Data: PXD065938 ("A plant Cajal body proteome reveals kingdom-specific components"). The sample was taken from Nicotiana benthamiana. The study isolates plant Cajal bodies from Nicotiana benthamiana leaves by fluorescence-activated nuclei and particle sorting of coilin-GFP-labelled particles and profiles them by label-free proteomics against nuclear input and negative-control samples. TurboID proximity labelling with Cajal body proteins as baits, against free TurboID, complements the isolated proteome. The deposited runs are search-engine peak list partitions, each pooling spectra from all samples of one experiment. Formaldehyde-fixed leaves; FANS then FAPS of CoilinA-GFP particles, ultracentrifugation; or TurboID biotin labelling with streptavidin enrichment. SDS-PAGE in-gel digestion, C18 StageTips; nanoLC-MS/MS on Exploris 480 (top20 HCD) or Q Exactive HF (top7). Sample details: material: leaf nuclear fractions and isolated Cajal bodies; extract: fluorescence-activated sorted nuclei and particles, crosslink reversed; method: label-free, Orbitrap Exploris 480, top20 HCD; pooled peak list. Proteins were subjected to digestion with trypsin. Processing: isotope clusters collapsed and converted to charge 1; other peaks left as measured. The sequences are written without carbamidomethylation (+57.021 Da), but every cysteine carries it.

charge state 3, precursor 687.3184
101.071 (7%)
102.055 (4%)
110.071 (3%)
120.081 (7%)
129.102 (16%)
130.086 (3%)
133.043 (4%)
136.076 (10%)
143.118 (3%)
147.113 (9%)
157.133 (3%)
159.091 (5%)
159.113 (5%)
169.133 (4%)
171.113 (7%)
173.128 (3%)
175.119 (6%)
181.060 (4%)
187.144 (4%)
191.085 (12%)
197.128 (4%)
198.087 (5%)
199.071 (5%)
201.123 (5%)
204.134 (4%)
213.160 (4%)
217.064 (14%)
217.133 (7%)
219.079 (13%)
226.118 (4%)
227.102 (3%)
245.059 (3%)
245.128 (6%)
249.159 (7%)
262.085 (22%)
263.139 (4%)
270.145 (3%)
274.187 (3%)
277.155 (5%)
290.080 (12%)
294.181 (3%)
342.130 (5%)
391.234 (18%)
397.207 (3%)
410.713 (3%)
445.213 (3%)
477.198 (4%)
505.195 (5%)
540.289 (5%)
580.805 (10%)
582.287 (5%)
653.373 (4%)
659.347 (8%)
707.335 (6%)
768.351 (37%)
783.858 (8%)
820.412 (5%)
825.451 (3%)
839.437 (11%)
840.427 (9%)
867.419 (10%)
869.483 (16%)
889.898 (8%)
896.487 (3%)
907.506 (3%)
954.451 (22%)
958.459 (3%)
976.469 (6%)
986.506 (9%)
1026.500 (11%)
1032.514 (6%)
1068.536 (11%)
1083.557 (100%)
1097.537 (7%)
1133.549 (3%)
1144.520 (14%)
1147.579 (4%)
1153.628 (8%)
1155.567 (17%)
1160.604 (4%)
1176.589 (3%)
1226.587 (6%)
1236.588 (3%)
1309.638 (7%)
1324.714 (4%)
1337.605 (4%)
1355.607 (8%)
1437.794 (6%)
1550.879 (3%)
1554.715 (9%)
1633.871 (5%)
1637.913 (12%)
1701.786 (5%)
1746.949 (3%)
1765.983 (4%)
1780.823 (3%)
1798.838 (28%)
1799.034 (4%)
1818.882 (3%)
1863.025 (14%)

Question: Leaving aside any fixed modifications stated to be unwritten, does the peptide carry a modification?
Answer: Yes, this peptide has oxidation on M1.

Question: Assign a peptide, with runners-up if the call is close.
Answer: M(+15.99)NPFAEQEAWEEHQIGK
Match confidence: 90%
Other contenders: none

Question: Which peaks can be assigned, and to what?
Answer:
| m/z | ion |
|---|---|
| 147.113 | y1 |
| 204.134 | y2 |
| 159.113 | y3++ |
| 840.427 | y7 |
| 1026.500 | y8 |
| 1097.537 | y9 |
| 1226.587 | y10 |
| 1554.715 | y13 |
| 1701.786 | y14 |
| 1798.838 | y15 |
| 262.085 | b2 |
| 129.102 | y1-H2O |
| 130.086 | y1-NH3 |
| 1337.605 | y11-NH3 |
| 1780.823 | y15-H2O |
| 198.087 | b2-CH4SO |
| 245.059 | b2-NH3 |
| 101.071 | Imm-Q |
| 102.055 | Imm-E |
| 110.071 | Imm-H |
| 120.081 | Imm-F |
| 159.091 | Imm-W |